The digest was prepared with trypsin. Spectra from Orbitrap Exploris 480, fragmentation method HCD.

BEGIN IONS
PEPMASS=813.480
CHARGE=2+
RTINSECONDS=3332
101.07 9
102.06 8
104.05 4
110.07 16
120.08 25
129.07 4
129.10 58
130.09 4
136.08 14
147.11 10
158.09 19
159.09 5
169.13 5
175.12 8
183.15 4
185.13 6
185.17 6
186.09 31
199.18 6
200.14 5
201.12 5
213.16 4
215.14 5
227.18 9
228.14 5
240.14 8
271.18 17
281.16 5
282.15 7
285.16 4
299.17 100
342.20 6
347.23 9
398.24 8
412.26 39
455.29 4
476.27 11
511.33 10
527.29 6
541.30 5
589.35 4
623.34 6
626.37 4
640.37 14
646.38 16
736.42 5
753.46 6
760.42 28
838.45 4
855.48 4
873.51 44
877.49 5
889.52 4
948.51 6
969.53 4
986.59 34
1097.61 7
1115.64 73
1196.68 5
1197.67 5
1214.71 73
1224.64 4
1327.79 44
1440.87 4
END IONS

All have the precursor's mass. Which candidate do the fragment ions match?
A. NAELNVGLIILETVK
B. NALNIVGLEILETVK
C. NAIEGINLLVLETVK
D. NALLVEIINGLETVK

Choice D (NALLVEIINGLETVK). b and y ion matches: 6 for A, 8 for B, 8 for C and 17 for D.

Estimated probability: 99%
Ions assigned:
299.17  b3
1115.64  y10
1214.71  y11
129.10  y1-H2O
873.51  y8
1327.79  y12
412.26  b4
986.59  y9
186.09  b2
760.42  y7
158.09  a2
271.18  a3
646.38  y6
640.37  b6
476.27  y4
511.33  b5
147.11  y1
347.23  y3
227.18  internal-LL
102.06  imm(E)
398.24  internal-IING
282.15  b3-NH3
199.18  internal-LL-CO
342.20  internal-LVE
623.34  b6-NH3
185.17  internal-LV-CO
185.13  internal-AL
228.14  internal-IN
200.14  internal-IN-CO
201.12  internal-TV
281.16  b3-H2O
213.16  internal-LV
285.16  internal-ING
455.29  internal-LLVE
589.35  y5
130.09  y1-NH3
1440.87  y13